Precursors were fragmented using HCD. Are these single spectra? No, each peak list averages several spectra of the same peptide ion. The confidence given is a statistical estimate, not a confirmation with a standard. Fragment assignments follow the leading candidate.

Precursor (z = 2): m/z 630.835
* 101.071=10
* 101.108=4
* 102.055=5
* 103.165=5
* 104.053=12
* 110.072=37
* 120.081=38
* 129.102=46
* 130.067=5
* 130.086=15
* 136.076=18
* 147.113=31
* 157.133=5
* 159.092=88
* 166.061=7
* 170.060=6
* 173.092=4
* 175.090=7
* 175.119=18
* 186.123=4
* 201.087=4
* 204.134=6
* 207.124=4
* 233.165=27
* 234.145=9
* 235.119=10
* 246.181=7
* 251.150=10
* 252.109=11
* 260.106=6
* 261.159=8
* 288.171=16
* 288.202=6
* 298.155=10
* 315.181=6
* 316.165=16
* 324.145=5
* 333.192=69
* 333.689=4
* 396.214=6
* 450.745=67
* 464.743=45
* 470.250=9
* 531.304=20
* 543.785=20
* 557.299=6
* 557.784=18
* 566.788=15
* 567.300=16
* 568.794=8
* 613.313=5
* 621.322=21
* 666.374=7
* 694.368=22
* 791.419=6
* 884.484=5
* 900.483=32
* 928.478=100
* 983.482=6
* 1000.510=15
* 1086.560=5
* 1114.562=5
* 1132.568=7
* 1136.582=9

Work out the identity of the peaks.
  147.113 y(1)
  333.192 y(2)
  470.250 y(3)
  567.300 y(4)
  1000.510 y(7)
  557.299 y(8)²⁺
  261.159 b(2)
  531.304 b(4)
  694.368 b(5)
  791.419 b(6)
  396.214 b(6)²⁺
  928.478 b(7)
  464.743 b(7)²⁺
  1114.562 b(8)
  557.784 b(8)²⁺
  129.102 y(1)-H2O
  130.086 y(1)-NH3
  315.181 y(2)-H2O
  316.165 y(2)-NH3
  983.482 y(7)-NH3
  233.165 a(2)
  666.374 a(5)
  900.483 a(7)
  1086.560 a(8)
  207.124 int(PH-CO)
  235.119 int(PH)
  324.145 int(HW)
  101.108 imm K
  110.072 imm H
  120.081 imm F
  136.076 imm Y
  159.092 imm W

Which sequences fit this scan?
1. FLNRYPHWK	99%

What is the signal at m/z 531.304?
The identity of the m/z 531.304 peak is b(4): the first 4 residues (FLNR), charge 1+.

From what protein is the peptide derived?
Bifunctional chorismate mutase/prephenate dehydratase (pheA, P0A9J8), residues 219 to 227.

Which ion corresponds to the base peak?
The peak at m/z 928.478 is assigned to b(7), which represents the first 7 residues (FLNRYPH), charge 1+.

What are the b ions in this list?
b2, b4, b5, b6, b7 and b8.